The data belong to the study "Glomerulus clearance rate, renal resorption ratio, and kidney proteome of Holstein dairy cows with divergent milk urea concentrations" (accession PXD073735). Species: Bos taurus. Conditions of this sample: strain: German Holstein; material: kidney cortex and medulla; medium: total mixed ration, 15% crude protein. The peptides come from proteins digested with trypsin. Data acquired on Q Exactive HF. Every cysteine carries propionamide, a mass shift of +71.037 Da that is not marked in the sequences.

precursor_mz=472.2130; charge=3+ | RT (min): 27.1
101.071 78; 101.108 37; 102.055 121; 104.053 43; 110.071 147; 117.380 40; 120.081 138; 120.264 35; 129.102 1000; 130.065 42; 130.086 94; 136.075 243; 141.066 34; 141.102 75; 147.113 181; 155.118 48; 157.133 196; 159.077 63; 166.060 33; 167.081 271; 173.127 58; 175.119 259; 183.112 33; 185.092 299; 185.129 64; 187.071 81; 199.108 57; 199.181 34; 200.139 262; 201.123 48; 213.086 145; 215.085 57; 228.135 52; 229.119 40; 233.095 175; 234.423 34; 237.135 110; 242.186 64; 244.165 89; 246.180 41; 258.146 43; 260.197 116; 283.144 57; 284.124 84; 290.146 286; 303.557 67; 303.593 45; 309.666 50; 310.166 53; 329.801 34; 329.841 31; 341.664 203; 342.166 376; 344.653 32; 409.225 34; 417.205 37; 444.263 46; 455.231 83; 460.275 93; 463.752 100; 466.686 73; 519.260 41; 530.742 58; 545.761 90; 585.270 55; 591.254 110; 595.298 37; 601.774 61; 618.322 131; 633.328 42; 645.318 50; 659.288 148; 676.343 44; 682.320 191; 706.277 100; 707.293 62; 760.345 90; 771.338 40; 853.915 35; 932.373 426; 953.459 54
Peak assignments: y1 175.12, y2 290.15, y4 591.25, y5 706.28, y7 932.37, y7(2+) 466.69, y8(2+) 530.74, y10(2+) 601.77, y11(2+) 659.29, b2 213.09, b3 284.12, a2 185.09, immonium K 101.11, immonium E 102.06
Likeliest peptide: PDAAKPEDWDDR, firm, 99%
Modified residues: none; Calculated mass: 1413.6161 Da; Explained intensity: 25%; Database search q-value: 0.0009; Protein match: Calreticulin (CALR, P52193); Residues: 211-222; Taxon: Bos taurus; Neutral mass: 1413.617 Da; Peptide ends: one end was not made by the enzyme